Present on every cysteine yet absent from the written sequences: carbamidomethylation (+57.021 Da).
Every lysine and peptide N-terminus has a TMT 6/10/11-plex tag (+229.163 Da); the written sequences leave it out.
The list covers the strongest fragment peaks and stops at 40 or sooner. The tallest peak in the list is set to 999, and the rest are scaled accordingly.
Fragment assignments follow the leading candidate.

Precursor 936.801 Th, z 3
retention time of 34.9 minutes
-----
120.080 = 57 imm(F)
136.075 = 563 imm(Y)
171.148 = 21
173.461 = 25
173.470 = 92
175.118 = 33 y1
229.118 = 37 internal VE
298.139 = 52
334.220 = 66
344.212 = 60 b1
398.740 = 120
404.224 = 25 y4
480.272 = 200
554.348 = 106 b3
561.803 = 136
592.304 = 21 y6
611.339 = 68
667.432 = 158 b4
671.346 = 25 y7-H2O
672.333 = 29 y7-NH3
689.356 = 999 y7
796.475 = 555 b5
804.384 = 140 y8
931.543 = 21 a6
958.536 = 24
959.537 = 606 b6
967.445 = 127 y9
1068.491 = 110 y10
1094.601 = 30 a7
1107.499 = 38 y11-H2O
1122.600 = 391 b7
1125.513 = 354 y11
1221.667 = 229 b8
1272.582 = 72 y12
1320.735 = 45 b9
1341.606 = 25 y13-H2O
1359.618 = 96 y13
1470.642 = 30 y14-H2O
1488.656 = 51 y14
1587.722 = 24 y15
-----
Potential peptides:
1. NPLIEYYVVESFGTYDPSTGATR, near certain, 99%
Modified residues: only the fixed ones; Chemical formula: C125[13C]4H191N28[15N]O41; Bond coverage: 18 of 22; Protein: Endo-1,4-beta-xylanase (CTHT_0042130, G0SAF9); Protein positions: 93-115; Taxon: Chaetomium thermophilum; Neutral mass: 2807.381 Da

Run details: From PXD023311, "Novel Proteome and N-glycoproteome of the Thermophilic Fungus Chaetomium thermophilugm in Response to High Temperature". The sample was obtained from Thermochaetoides thermophila. Recorded for this sample: strain: CGMCC 3.17990; material: mycelium; medium: CCM medium; time: 3 days growth; temperature: 30, 50 and 55 °C mixed in one TMT set; fraction: 5. Protein cleavage by trypsin. The instrument in this experiment was Q Exactive Plus; ions were fragmented by HCD.